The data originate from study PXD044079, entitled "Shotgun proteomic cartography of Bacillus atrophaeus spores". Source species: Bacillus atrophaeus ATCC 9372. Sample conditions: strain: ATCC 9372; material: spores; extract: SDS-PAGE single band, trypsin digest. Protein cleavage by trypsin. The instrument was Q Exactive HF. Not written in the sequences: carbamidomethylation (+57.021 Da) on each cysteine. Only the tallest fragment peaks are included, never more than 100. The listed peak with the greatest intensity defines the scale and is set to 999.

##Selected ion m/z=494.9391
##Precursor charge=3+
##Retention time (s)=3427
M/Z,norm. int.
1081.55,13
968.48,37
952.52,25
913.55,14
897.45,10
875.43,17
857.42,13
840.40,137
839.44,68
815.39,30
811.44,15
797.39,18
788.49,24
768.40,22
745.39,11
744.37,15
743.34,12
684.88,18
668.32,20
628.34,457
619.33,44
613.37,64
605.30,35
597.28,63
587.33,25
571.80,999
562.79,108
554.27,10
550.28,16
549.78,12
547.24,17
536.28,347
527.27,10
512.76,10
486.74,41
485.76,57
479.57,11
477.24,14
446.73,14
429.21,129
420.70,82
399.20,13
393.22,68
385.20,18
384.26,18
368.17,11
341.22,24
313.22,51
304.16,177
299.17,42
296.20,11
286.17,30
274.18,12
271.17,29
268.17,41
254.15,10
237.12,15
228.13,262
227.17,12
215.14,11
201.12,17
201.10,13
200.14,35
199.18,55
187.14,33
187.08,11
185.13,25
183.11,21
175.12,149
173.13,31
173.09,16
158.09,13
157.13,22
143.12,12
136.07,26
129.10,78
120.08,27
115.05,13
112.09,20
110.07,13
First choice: GGLIATLPGRNEER - firm, 99%
Mods: none
Chemical formula: C62H107N21O21
Calculated mass: 1481.7950 Da
Mass error: +0.3 ppm
Explained intensity: 75%
Cleavages seen: 9 of 13
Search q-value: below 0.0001
Measured neutral mass: 1481.795 Da
Residues whose order the peaks leave open: P8-R10, N11-E12
Matched peaks: {"y1": 175.12, "y2": 304.16, "y4": 547.24, "y7": 857.42, "y7 2+": 429.21, "y8 2+": 485.76, "y9 2+": 536.28, "y10 2+": 571.80, "y11 2+": 628.34, "y12 2+": 684.88, "b2": 115.05, "b3": 228.13, "b4": 341.22, "y1-NH3": 158.09, "y6-NH3": 743.34, "y7-NH3": 840.40, "y7-NH3 2+": 420.70, "y8-NH3 2+": 477.24, "y9-H2O 2+": 527.27, "y10-H2O 2+": 562.79, "y11-H2O 2+": 619.33, "a3": 200.14, "a4": 313.22, "internal-IA-CO": 157.13, "internal-AT": 173.09, "internal-IA": 185.13, "internal-TL-CO": 187.14, "internal-LI-CO": 199.18, "internal-TL": 215.14, "internal-LI": 227.17, "internal-LPG": 268.17, "internal-IAT": 286.17, "internal-PGRNE": 554.27, "immonium R-NH3": 112.09}